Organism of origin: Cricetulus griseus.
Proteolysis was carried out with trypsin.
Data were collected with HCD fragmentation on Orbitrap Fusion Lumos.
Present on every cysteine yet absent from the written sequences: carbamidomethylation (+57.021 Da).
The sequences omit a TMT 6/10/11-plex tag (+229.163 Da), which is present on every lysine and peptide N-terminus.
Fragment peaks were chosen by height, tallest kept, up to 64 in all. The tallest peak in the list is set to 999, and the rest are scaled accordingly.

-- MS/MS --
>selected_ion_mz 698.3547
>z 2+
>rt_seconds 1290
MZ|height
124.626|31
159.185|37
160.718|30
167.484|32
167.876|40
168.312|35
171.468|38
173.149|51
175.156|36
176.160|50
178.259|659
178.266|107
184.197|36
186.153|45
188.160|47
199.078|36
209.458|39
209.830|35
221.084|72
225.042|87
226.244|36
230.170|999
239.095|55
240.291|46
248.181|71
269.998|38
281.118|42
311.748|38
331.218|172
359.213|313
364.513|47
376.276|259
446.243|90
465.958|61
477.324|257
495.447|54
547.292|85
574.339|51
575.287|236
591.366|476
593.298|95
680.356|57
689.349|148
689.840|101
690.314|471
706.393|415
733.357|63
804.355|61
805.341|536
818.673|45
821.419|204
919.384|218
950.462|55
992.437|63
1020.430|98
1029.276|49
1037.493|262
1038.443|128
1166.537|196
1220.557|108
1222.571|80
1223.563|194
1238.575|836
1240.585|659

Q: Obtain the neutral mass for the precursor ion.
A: 1394.695 Da, from (m/z − 1.00728) × 2.

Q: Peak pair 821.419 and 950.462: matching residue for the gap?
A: A difference of 129.043 is observed; it matches glutamate (E), residue mass 129.043.

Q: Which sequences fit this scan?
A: ESEN[Deamidated]DNTK 99%

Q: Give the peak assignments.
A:
y1: 376.276
y2: 477.324
y3: 591.366
y4: 706.393
y5: 821.419
y6: 950.462
y7: 1037.493
b1: 359.213
b2: 446.243
b3: 575.287
b4: 690.314
b5: 805.341
b6: 919.384
b7: 1020.430
y3-NH3: 574.339
a1: 331.218
a3: 547.292
a7: 992.437
p-H2O++: 689.349
p-NH3++: 689.840
cleaved tag: 230.170

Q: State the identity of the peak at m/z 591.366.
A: You are looking at y3 at m/z 591.366, which corresponds to the last 3 residues (NTK), charge 1+.